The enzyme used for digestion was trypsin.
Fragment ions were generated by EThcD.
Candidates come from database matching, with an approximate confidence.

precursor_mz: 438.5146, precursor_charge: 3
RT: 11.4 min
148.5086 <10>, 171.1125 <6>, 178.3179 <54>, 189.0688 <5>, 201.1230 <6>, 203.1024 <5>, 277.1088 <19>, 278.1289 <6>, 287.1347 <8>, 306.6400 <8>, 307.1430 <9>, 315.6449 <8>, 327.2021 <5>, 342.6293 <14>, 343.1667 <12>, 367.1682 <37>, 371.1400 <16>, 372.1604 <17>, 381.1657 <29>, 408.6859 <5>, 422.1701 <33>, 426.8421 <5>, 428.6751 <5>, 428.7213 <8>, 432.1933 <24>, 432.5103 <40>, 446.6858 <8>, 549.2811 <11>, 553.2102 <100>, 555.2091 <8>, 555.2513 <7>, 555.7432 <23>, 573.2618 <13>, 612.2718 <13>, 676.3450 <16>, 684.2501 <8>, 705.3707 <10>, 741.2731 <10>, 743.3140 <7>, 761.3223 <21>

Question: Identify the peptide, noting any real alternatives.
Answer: ERTGEGMMDC[Carbamidomethyl]K
Confidence in the match: 98%
Competing matches: none

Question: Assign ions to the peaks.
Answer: 189.0688 = internal GM; 277.1088 = y4++; 278.1289 = b5-H2O++; 287.1347 = b5++; 306.6400 = b6-H2O++; 307.1430 = y2+; 315.6449 = b6++; 342.6293 = y5++; 371.1400 = y6++; 372.1604 = b7-H2O++; 381.1657 = b7++; 422.1701 = y3+; 432.5103 = precursor-H2O+++; 446.6858 = b8++; 553.2102 = y4+; 555.2513 = b5-H2O+; 573.2618 = b5+; 612.2718 = b6-H2O+; 684.2501 = y5+; 741.2731 = y6+; 743.3140 = b7-H2O+; 761.3223 = b7+

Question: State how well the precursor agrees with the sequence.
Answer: Theory gives m/z 438.5143; the error is then +0.7 ppm.